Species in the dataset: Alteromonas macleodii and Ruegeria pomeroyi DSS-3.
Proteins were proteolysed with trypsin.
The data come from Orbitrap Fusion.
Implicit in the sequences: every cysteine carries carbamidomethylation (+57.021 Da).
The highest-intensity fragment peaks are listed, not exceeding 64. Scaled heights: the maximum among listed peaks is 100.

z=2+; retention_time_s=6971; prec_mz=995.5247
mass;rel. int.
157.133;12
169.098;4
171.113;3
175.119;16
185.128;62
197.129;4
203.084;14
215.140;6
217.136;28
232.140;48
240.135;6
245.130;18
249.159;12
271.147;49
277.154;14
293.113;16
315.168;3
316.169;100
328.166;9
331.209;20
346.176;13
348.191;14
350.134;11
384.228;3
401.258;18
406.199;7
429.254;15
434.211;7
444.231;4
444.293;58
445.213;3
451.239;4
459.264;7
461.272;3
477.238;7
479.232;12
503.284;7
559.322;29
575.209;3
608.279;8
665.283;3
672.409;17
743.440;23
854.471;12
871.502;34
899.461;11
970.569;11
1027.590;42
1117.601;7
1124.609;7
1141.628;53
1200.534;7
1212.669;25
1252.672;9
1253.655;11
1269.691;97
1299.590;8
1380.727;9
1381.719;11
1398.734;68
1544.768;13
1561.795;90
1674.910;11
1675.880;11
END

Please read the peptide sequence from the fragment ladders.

The uncharged mass of the precursor at m/z 995.5247 (2+) is 1989.035 Da.

Reading the y ions from the C-terminus, with water plus a proton (19.018) as the start:
y1 175.119: +156.101 = R
y2 232.140: +57.021 = G
y3 331.209: +99.069 = V
y4 444.293: +113.084 = L/I
y5 559.322: +115.029 = D
y6 672.409: +113.087 = L/I
y7 743.440: +71.031 = A
y8 871.502: +128.062 = Q
y9 970.569: +99.067 = V
y10 1027.590: +57.021 = G
y11 1141.628: +114.038 = N
y12 1212.669: +71.041 = A
y13 1269.691: +57.022 = G
y14 1398.734: +129.043 = E
y15 1561.795: +163.061 = Y
Beyond the last y ion, up to the whole peptide (MH+): 428.25 = a stretch that the mass alone does not identify

b ladder as read from the N-terminus, with a proton (1.007) as the base:
b2 185.128: +184.121 = perhaps A + L/I (order unknown)
b3 316.169: +131.041 = M
b4 429.254: +113.085 = L/I

Result: (184.121 Da)MLYEGANGVQALDLVGR, incomplete where a mass is shown. Read L as L or I.

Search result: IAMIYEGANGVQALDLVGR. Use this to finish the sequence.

The gap of 184.121 is IA, calculated 184.121.
Its calculated mass is 1989.035 Da, and the precursor gives 1989.035.

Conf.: 99%
Labelled peaks:
- a2, 157.133
- y1, 175.119
- b2, 185.128
- AM internal, 203.084
- MI-28 internal, 217.136
- y2, 232.140
- MI internal, 245.130
- IY-28 internal, 249.159
- IY internal, 277.154
- YE internal, 293.113
- b3, 316.169
- y3, 331.209
- YEG internal, 350.134
- a4, 401.258
- IYE internal, 406.199
- b4, 429.254
- y4, 444.293
- AMIY internal, 479.232
- y5, 559.322
- y6, 672.409
- y7, 743.440
- y8-17, 854.471
- y8, 871.502
- y9, 970.569
- y10, 1027.590
- y11-17, 1124.609
- y11, 1141.628
- y12, 1212.669
- y13-17, 1252.672
- y13, 1269.691
- y14-18, 1380.727
- y14-17, 1381.719
- y14, 1398.734
- y15-17, 1544.768
- y15, 1561.795